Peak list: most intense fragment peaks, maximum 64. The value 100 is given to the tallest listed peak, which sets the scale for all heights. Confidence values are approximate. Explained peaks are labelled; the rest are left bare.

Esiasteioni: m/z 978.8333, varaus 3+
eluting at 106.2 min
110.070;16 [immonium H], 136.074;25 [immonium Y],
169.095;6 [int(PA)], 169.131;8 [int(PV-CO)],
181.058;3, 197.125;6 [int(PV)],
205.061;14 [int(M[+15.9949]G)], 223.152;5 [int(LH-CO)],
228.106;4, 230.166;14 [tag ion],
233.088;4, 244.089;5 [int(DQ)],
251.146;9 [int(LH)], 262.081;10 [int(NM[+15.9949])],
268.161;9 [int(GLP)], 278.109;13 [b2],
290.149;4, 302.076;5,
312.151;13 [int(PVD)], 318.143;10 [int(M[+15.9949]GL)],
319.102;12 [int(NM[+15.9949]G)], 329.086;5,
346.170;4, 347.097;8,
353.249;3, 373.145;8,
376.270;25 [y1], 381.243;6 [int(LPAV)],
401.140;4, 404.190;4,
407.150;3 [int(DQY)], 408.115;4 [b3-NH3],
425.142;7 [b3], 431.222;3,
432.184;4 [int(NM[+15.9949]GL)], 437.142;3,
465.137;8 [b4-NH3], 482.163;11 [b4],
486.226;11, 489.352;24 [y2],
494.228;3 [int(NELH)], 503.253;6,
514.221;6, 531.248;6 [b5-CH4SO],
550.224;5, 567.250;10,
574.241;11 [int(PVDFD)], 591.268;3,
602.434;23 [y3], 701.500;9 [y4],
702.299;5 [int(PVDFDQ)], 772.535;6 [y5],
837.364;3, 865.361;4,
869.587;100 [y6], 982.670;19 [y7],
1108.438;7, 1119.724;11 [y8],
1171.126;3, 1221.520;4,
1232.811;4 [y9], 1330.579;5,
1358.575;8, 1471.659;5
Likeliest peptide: YNM[+15.9949]GLPVDFDQYNELHLPAVILK[+229.1629]
Confidence in the match: 99%
PTMs: oxidation on M3 and a TMT 6/10/11-plex tag on K23
Chemical formula: C133[13C]4H209N30[15N]O38S
Monoisotopic mass: 2933.5200 Da
Mass error: -14.3 ppm
Cleavages seen: 12 of 22
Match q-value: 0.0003
Protein: Rho GTPase-activating protein 1 (Arhgap1, Q5FWK3)
Residues: 297-319
Protein's organism: Mus musculus
Neutral mass: 2933.478 Da
Order not shown by the fragments: Y1-N2, L5-E14

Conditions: Source organism: Mus musculus. Conditions of this sample: run type: fraction series; material: striatum; mixed conditions: vehicle + L-dopa and sitagliptin + L-dopa; fraction: fraction 05. Enzymatic digestion was performed using trypsin. Instrument: Orbitrap Exploris 240 (fragmentation by HCD).